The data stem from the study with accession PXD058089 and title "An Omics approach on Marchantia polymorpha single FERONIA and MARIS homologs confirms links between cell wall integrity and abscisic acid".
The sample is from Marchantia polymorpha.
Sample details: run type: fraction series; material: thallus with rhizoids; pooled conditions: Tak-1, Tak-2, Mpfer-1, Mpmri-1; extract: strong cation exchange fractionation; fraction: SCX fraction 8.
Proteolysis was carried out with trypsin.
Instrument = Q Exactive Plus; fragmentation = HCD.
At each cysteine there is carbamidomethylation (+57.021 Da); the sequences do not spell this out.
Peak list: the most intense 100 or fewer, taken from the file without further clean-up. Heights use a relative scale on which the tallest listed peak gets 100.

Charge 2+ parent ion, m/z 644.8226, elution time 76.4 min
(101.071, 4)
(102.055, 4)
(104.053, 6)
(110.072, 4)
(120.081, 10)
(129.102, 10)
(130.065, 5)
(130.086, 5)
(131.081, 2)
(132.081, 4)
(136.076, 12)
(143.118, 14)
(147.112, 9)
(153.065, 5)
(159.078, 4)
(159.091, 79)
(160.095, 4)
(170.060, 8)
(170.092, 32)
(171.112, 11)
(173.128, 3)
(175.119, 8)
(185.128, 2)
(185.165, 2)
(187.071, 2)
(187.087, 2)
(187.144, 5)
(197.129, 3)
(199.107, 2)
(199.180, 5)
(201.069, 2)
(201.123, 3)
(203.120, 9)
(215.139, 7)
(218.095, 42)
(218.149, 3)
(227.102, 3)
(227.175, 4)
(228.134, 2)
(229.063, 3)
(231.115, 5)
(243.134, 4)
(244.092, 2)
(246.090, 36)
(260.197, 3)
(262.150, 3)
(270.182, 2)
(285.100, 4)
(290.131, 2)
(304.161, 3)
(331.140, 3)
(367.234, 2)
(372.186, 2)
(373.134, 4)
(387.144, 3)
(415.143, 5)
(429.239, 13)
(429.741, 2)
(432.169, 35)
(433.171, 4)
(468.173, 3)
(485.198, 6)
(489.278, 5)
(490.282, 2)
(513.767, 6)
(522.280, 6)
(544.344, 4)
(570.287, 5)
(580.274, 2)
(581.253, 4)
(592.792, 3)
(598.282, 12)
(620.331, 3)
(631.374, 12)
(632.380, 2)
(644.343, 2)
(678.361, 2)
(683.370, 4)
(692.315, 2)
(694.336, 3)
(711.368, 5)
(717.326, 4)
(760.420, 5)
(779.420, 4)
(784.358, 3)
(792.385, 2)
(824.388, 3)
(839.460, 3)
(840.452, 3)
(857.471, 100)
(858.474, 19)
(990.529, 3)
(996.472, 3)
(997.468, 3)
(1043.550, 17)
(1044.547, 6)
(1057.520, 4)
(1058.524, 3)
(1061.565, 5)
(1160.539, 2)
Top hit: NMWPESGNILK
Est. probability: 0.99
Monoisotopic mass: 1287.6282 Da | Intensity explained: 63% | Bond coverage: 7 of 10 | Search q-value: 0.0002
Identified fragments: imm(E) at 102.055 | imm(M) at 104.053 | y1-H2O at 129.102 | y1-NH3 at 130.086 | y1 at 147.112 | imm(W) at 159.091 | imm(W) 13C at 160.095 | internal-PE-CO at 199.107 | internal-IL-CO at 199.180 | a2 at 218.095 | internal-PE at 227.102 | internal-IL at 227.175 | internal-NI at 228.134 | b2-NH3 at 229.063 | b2 at 246.090 | y2 at 260.197 | internal-SGNI at 372.186 | b3-NH3 at 415.143 | y8^2 at 429.239 | y8^2 13C at 429.741 | b3 at 432.169 | b3 13C at 433.171 | internal-PESGN at 485.198 | y9-NH3^2 at 513.767 | y9^2 at 522.280 | y5 at 544.344 | internal-PESGNI at 598.282 | y6 at 631.374 | y6 13C at 632.380 | y7 at 760.420 | y8-H2O at 839.460 | y8-NH3 at 840.452 | y8 at 857.471 | y8 13C at 858.474 | y9 at 1043.550 | y9 13C at 1044.547